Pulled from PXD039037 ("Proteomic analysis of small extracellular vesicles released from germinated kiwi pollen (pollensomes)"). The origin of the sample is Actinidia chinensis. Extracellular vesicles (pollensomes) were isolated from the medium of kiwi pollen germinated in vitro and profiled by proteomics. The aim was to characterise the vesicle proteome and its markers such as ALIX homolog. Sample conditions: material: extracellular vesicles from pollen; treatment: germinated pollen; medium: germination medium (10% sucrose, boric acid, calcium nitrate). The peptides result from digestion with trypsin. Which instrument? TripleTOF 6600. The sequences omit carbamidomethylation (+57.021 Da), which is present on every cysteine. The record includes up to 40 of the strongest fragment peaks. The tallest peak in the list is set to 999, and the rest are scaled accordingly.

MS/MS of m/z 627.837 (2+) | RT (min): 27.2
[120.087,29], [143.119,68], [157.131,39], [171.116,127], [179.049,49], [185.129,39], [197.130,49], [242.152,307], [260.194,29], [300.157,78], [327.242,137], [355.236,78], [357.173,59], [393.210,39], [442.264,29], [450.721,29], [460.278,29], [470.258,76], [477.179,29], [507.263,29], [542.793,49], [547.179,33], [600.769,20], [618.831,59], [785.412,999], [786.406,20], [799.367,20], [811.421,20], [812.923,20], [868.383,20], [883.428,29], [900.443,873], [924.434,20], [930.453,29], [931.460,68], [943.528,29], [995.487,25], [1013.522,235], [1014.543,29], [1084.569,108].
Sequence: GLAIDPNNEALK
Estimated probability: 99%
Formula: C54H91N15O19
Calculated mass: 1253.6616 Da
Explained intensity: 86%
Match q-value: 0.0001
Observed mass: 1253.659 Da
Peaks accounted for:
| m/z | ion |
|---|---|
| 785.412 | y7 |
| 900.443 | y8 |
| 242.152 | b3 |
| 1013.522 | y9 |
| 327.242 | a4 |
| 171.116 | b2 |
| 1084.569 | y10 |
| 300.157 | internal AID |
| 355.236 | b4 |
| 470.258 | b5 |
| 143.119 | a2 |
| 618.831 | precursor-H2O++ |
| 542.793 | y10++ |
| 185.129 | internal LA |
| 393.210 | y7++ |
| 260.194 | y2 |
| 442.264 | y4-H2O |
| 450.721 | y8++ |
| 460.278 | y4 |
| 507.263 | y9++ |
| 883.428 | y8-NH3 |
| 995.487 | b10 |
| 924.434 | b9 |